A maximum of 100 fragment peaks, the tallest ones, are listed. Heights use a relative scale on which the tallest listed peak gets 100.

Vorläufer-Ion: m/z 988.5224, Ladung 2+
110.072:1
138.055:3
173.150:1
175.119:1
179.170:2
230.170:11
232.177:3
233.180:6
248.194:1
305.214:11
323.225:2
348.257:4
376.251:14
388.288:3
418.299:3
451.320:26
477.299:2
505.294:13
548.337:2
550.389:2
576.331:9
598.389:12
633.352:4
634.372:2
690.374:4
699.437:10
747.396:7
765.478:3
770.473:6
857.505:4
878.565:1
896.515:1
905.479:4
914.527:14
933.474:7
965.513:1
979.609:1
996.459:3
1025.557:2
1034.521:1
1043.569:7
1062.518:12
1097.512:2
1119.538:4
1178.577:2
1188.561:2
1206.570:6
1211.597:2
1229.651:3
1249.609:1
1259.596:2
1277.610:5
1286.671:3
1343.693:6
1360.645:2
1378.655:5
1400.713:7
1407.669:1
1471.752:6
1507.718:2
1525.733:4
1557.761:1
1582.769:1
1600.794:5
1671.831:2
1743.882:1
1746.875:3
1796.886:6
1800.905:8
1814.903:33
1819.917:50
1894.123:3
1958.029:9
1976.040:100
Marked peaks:
| m/z | ion |
|---|---|
| 451.32 | y1 +K(+304.21) |
| 598.39 | y2 +F |
| 699.44 | y3 +T |
| 770.47 | y4 +A |
| 857.51 | y5 +S |
| 914.53 | y6 +G |
| 1043.57 | y7 +E |
| 1229.65 | y8 +W |
| 1286.67 | y9 +G |
| 1343.69 | y10 +G |
| 1400.71 | y11 +G |
| 1471.75 | y12 +A |
| 1600.79 | y13 +E |
| 376.25 | b1 +(+304.21)-A |
| 505.29 | b2 +E |
| 576.33 | b3 +A |
| 633.35 | b4 +G |
| 690.37 | b5 +G |
| 747.40 | b6 +G |
| 933.47 | b7 +W |
| 1062.52 | b8 +E |
| 1119.54 | b9 +G |
| 1206.57 | b10 +S |
| 1277.61 | b11 +A |
| 1378.66 | b12 +T |
| 1525.73 | b13 +F |
| 896.52 | y6-H2O |
| 1025.56 | y7-H2O |
| 1582.77 | y13-H2O |
| 1188.56 | b10-H2O |
| 1259.60 | b11-H2O |
| 1360.65 | b12-H2O |
| 1507.72 | b13-H2O |
| 348.26 | a1 |
| 477.30 | a2 |
| 548.34 | a3 |
| 905.48 | a7 |
| 1034.52 | a8 |
| 1178.58 | a10 |
| 1249.61 | a11 |
| 1976.04 | p |
| 305.21 | intact tag |
Peptide: (+304.21)-AEAGGGWEGSATFK(+304.21) [0.99]
Mods: a TMTpro tag on the N-terminus and a TMTpro tag on K14; Calculated mass: 1975.0296 Da; Bond coverage: 13 of 13; Protein: WW domain-binding protein 2 (WBP2, A0A9F5IWZ7); Location: 98-111

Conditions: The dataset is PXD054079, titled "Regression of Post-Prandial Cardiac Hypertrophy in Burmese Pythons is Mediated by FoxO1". The origin of the sample is Python bivittatus. Sample details: material: heart ventricle tissue; mixed: pooled feeding timepoints (TMT multiplex). Cleavage enzyme: trypsin. Instrument | Q Exactive HF-X. Peaks come from MaxQuant's processed lists, in which most multiply charged fragments are given as 1+.